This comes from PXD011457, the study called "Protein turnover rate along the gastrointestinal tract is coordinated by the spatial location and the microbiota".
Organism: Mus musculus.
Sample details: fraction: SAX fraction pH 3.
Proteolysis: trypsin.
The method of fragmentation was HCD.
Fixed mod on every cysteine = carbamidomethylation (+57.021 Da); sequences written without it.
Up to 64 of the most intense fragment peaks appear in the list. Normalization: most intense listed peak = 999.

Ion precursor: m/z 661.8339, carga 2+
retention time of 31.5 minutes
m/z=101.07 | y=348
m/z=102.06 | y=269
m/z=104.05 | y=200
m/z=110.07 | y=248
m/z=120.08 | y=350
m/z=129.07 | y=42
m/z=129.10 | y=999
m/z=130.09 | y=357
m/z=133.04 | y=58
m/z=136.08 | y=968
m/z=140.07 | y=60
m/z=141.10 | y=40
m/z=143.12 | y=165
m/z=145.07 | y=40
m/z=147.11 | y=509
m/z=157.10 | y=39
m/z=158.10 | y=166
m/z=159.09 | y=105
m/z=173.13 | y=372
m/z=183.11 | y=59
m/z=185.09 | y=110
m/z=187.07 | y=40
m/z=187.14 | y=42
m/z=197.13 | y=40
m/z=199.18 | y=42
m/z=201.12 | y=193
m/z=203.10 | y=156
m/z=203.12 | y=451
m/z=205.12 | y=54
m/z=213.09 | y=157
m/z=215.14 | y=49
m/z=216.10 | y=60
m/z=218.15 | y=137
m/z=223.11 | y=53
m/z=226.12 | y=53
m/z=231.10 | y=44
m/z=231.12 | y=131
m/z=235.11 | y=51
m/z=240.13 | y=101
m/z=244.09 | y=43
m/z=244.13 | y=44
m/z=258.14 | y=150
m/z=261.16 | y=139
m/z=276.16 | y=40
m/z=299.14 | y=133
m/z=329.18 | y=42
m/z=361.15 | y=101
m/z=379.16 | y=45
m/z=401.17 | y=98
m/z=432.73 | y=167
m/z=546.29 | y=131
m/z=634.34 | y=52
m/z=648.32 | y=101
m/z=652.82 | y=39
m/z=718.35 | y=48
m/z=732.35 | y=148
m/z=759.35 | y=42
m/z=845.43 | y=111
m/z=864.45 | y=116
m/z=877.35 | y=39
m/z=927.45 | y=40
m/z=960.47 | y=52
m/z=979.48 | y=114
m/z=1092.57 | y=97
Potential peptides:
1) ETLDFREVGEK (0.99)
Modified residues: none
Elemental formula: C57H91N15O21
Calculated monoisotopic mass: 1321.6514 Da
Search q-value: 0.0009
Protein: RAB7A-interacting MON1-CCZ1 complex subunit 1 (Rimoc1, Q8BR90)
Protein positions: 249-259
Stretches of unproven order: E1-T2, F5-G9
Labelled peaks: 147.11 y1, 276.16 y2, 864.45 y7, 432.73 y7²⁺, 979.48 y8, 1092.57 y9, 231.10 b2, 129.10 y1-H2O, 130.09 y1-NH3, 258.14 y2-H2O, 213.09 b2-H2O, 102.06 a1, 203.10 a2, 652.82 prec-H2O²⁺, 120.08 imm(F)